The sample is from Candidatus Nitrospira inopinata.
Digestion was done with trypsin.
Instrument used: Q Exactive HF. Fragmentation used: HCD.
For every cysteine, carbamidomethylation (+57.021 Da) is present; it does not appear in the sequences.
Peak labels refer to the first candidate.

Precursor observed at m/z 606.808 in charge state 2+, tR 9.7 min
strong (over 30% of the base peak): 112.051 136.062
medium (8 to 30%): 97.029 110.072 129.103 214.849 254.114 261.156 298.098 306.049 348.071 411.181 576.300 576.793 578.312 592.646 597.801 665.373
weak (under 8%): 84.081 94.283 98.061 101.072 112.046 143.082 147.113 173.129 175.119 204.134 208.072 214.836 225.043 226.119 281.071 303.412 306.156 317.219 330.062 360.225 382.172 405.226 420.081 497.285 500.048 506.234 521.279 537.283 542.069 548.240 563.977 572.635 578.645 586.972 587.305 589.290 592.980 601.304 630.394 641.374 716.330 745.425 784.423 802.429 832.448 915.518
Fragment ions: y1 +K 147.11 | y2 +G 204.13 | y3 +G 261.16 | y4 +V 360.23 | y5 +H 497.29 | y7 +PA 665.37 | y8 +H 802.43 | y9 +L 915.52 | b2 +CH 298.10 | b3 +L 411.18 | b4 +H 548.24 | b6 +PA 716.33 | y1-H2O 129.10 | precursor-H2O^2 597.80 | int(HPA) 306.16 | int(PAHV) 405.23 | immonium K-NH3 84.08 | immonium H 110.07
Putative peptide: CHLHPAHVGGK
Assignment confidence: firm, 99%
Could also be: none found
Formula: C52H81N19O13S
Calculated mass: 1211.5982 Da
Explained intensity: 27%
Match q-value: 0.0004
Organism: Candidatus Nitrospira
Measured neutral mass: 1211.601 Da
Order not fixed by the main ion series: C1-H2, P5-A6